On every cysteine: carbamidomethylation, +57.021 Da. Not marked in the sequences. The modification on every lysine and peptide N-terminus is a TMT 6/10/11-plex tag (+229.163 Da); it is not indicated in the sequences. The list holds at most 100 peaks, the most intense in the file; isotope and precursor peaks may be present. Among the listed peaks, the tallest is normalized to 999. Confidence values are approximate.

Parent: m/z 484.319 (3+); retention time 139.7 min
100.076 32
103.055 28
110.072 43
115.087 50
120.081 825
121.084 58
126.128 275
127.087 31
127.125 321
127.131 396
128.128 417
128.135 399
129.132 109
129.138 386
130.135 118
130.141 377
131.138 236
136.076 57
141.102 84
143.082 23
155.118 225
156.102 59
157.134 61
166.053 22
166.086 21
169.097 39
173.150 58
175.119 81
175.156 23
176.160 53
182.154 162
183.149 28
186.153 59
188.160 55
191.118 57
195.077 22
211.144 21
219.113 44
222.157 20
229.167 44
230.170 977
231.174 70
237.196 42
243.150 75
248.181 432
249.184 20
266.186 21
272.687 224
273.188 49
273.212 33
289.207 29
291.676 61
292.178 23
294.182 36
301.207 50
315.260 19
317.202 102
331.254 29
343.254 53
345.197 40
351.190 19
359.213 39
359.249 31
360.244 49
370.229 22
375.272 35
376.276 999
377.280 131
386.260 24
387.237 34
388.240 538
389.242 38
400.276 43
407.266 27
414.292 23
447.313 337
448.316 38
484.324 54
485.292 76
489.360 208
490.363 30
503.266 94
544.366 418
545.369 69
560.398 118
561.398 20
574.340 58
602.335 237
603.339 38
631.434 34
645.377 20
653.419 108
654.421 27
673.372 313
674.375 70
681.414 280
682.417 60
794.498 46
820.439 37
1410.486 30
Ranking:
#1 SAPPVLLPAK - very high, 99%
PTMs: only the fixed ones
Elemental formula: C63[13C]8H121N13[15N]2O16
Matched intensity: 61%
Cleavages seen: 7 of 9
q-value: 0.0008
Neutral mass: 1449.935 Da
Stretches of unproven order: P3-V5
Ion assignments: 376.276 y1, 447.313 y2, 544.366 y3, 272.687 y3(2+), 317.202 b1, 388.240 b2, 681.414 b5, 794.498 b6, 359.249 y1-17, 370.229 b2-18, 289.207 a1, 360.244 a2, 653.419 a5, 294.182 int(PPV), 407.266 int(PPVL), 230.170 cleaved tag, 126.128 reporter ion, 127.125 reporter ion, 127.131 reporter ion, 128.128 reporter ion, 128.135 reporter ion, 129.132 reporter ion, 129.138 reporter ion, 130.135 reporter ion, 130.141 reporter ion, 131.138 reporter ion, 231.174 cleaved tag iso1, 273.188 y3(2+) iso1, 377.280 y1 iso1, 389.242 b2 iso1, 448.316 y2 iso1, 545.369 y3 iso1, 654.421 a5 iso1, 682.417 b5 iso1

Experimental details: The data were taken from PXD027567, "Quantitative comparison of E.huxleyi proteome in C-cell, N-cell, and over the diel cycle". The sample under study is from Emiliania huxleyi. The protease used was trypsin. The instrument in this experiment was Q Exactive HF; ions were fragmented by HCD.